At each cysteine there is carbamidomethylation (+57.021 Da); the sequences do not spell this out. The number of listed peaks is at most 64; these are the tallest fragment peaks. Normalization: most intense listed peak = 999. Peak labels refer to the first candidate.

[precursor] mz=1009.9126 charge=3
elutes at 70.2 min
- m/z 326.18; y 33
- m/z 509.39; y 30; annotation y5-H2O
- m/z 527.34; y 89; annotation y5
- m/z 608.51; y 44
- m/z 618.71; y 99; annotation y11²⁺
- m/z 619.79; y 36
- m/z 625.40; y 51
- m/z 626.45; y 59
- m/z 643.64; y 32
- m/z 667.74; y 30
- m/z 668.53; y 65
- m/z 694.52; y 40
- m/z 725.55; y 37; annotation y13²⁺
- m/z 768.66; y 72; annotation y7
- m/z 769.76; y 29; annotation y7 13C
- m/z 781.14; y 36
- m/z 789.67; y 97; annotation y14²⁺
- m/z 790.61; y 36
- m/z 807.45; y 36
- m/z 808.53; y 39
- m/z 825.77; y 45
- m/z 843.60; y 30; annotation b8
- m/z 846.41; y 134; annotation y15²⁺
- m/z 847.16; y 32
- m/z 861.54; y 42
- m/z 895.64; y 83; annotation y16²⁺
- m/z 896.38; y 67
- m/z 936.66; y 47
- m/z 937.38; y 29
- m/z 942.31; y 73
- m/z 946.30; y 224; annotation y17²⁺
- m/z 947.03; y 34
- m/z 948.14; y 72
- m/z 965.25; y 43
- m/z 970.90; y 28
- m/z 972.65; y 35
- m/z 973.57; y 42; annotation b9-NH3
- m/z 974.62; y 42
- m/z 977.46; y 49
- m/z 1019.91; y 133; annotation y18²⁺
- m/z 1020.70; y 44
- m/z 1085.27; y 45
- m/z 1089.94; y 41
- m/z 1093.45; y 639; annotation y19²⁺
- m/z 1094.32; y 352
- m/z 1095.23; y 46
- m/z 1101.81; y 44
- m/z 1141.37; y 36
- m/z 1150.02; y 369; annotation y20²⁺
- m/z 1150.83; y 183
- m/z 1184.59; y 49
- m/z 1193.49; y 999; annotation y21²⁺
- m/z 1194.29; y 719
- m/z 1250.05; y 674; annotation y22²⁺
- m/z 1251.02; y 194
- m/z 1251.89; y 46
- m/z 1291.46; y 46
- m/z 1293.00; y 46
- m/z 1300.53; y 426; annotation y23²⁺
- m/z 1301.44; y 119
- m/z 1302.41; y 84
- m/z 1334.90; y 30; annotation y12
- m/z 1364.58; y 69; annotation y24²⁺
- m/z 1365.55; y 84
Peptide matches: {"VSNQTLSLFFTVLQDVPVRDLKPAIVK": 0.99}
Mods: none | Calculated monoisotopic mass: 3026.7168 Da | Precursor mass error: -0.3 ppm | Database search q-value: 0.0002 | Protein's organism: Homo sapiens | Precursor neutral mass: 3026.716 Da

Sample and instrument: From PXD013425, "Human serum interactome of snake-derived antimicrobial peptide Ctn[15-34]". Sample: Homo sapiens. Digestion of the proteins employed trypsin. MS instrument: LTQ Orbitrap Velos | fragmentation: CID. Fragment m/z values are accurate only to about 0.5.